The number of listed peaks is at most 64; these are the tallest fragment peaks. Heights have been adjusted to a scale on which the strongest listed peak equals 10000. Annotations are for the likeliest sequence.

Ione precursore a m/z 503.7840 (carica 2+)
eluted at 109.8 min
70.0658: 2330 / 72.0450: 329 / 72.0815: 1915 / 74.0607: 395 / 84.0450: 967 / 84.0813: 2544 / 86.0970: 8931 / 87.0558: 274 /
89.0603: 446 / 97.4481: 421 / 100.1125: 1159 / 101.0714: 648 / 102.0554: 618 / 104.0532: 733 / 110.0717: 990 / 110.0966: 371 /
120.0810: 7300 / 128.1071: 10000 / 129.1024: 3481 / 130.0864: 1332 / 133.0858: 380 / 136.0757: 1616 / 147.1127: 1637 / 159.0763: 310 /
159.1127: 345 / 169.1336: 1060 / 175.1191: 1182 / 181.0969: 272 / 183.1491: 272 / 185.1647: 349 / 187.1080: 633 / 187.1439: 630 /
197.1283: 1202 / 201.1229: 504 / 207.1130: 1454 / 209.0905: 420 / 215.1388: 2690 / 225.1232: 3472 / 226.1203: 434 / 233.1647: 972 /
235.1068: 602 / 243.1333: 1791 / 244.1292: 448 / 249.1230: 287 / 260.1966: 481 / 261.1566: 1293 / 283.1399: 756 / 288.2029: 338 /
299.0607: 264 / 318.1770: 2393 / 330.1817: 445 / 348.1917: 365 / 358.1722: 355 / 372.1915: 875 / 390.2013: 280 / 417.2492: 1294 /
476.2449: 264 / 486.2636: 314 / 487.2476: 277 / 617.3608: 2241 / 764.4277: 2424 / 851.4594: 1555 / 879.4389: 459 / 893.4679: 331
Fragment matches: immonium V at 72.0815; immonium K-17 at 84.0813; immonium L/I at 86.0970; immonium N at 87.0558; immonium F at 120.0810; a(1) at 128.1071; y(1)-18 at 129.1024; y(1)-17 at 130.0864; y(1) at 147.1127; internal-SV-28 at 159.1127; internal-SV at 187.1080; internal-IS at 201.1229; internal-SF-28 at 207.1130; a(2) at 215.1388; b(2)-18 at 225.1232; internal-SF at 235.1068; b(2) at 243.1333; y(2)-17 at 244.1292; y(2) at 261.1566; y(3) at 318.1770; internal-SFI-18 at 330.1817; internal-SFI at 348.1917; internal-SVGN at 358.1722; b(3)-18 at 372.1915; b(3) at 390.2013; y(4) at 417.2492; y(5)-18 at 486.2636; y(5)-17 at 487.2476; y(6) at 617.3608; y(7) at 764.4277; y(8) at 851.4594
Leading candidate: [Acetyl]-LSFISVGNK
How sure: 0.85
Mods: acetylation on the N-terminus
Monoisotopic mass: 1005.5495 Da
Mass error: +3.9 ppm
Intensity explained: 75%
Bond coverage: 7 of 8
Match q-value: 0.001
Taxon: Mus musculus
Order not shown by the fragments: I4-S5

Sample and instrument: The sample was prepared from Mus musculus. Conditions of this sample: material: whole brain lysate immunoprecipitate; treatment: anti-Gαo IP, GTPγS; dose: 100 µM nucleotide; extract: gel plug in-gel tryptic digest. Protease used: trypsin. Instrument: Q Exactive Plus, HCD.